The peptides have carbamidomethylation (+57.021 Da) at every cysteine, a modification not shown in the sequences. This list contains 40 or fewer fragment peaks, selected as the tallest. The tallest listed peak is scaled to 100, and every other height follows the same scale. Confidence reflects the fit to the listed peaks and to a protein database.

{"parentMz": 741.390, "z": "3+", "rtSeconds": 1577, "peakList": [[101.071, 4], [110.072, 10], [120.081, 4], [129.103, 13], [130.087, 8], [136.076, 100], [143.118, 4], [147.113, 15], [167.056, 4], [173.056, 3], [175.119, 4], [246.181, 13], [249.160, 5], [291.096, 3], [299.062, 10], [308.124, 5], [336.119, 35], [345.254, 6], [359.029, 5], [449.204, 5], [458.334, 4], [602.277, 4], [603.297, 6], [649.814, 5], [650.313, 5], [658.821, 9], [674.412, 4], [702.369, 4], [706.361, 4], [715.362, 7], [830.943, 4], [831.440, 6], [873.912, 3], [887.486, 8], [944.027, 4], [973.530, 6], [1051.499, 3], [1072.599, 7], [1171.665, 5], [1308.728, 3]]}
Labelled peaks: y1 (147.113) | y2 (246.181) | y3 (345.254) | y4 (458.334) | y6 (674.412) | y9 (973.530) | y10 (1072.599) | y11 (1171.665) | y12 (1308.728) | y15 2+ (830.943) | y16 2+ (887.486) | y17 2+ (944.027) | b2 (173.056) | b3 (336.119) | b4 (449.204) | b9 (1051.499) | y1-H2O (129.103) | y1-NH3 (130.087) | b16-H2O 2+ (873.912) | a3 (308.124) | immonium H (110.072) | immonium Y (136.076) | y15 2+ M+1 (831.440)
Possible identities:
* DGYILTNHHVVNNASEIVVK (prob. 65%)
* DGYLLTNHHVVNNASEIVVK (prob. 35%)
Precursor neutral mass: 2221.148 Da

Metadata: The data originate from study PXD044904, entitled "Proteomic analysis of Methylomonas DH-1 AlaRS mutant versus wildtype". Sample: Methylomonas sp. Experimental condition: strain: DH-1; material: cells; medium: nitrate mineral salts medium with 20% methane. enzyme=trypsin. Acquired on Q Exactive Plus with HCD.